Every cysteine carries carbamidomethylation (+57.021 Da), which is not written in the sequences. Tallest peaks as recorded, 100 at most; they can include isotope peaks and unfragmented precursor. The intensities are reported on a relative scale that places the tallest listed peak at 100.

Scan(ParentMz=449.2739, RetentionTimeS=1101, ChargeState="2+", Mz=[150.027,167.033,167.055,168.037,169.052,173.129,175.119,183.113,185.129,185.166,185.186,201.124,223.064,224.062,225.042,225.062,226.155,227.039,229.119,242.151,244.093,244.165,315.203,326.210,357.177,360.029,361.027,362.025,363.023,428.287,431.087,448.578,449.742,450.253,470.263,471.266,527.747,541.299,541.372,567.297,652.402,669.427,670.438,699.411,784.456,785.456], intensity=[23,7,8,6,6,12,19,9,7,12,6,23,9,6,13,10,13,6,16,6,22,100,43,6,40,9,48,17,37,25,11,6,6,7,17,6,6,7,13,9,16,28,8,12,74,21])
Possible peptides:
- IDQILAPK: 0.99
Modified residues: none | Molecular formula: C41H72N10O12 | Calculated monoisotopic mass: 896.5331 Da | Matched intensity: 58% | Bond coverage: 6 of 7 | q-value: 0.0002
Ions assigned: 244.165: y2, 784.456: y7, 315.203: y3, 357.177: b3, 669.427: y6, 428.287: y4, 201.124: a2, 244.093: internal DQ, 785.456: y7 isotope, 470.263: b4, 229.119: b2, 652.402: y6-NH3, 541.372: y5, 226.155: y2-H2O, 185.129: internal LA, 242.151: internal QI, 471.266: b4 isotope

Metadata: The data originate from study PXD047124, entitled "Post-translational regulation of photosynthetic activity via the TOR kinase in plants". Derived from Nicotiana benthamiana. The sample: material: leaf; treatment: biotin labelling; extract: streptavidin enrichment of biotinylated proteins. The protease used was trypsin. Instrument and fragmentation method: Q Exactive, HCD.